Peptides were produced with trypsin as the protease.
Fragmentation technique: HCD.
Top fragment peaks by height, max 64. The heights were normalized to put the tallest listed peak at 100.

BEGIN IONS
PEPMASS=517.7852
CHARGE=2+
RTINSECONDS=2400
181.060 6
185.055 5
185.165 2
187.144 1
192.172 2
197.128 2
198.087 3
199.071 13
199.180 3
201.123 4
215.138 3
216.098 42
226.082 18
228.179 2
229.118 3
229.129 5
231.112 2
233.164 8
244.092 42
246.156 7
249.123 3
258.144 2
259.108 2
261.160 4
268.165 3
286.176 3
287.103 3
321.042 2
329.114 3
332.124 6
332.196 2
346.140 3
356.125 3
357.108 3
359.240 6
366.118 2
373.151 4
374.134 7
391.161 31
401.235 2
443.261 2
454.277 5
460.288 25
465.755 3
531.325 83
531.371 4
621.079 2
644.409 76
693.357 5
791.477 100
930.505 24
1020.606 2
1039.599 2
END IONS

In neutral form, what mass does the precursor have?
Evaluating 2 × (m/z − 1.00728) gives 1033.556 Da.

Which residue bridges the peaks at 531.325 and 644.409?
Gap of 113.084 observed, consistent with residue mass 113.084 for leucine or isoleucine (L/I).

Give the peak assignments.
y7 791.477, y5 531.325, y6 644.409, a2 216.098, b2 244.092, b3 391.161, y4 460.288, b2-H2O 226.082, int(FL-CO) 233.164, b3-NH3 374.134, y2 246.156, y3 359.240, y2-NH3 229.129, b3-H2O 373.151, int(FL) 261.160, int(LAT-H2O) 268.165, int(LAT) 286.176, int(TI) 215.138, y4-NH3 443.261, int(FLA) 332.196, int(TI-H2O) 197.128, int(TI-CO) 187.144

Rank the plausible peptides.
NEFLATIAR
Confidence: high

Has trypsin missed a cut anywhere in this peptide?
No.

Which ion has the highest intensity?
The ion y7 gives the peak at m/z 791.477; it corresponds to the last 7 residues (FLATIAR), charge 1+.

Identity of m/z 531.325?
It is y5 at m/z 531.325: the last 5 residues (ATIAR), charge 1+.

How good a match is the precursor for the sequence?
The expected m/z is 517.7851, making the error +0.2 ppm.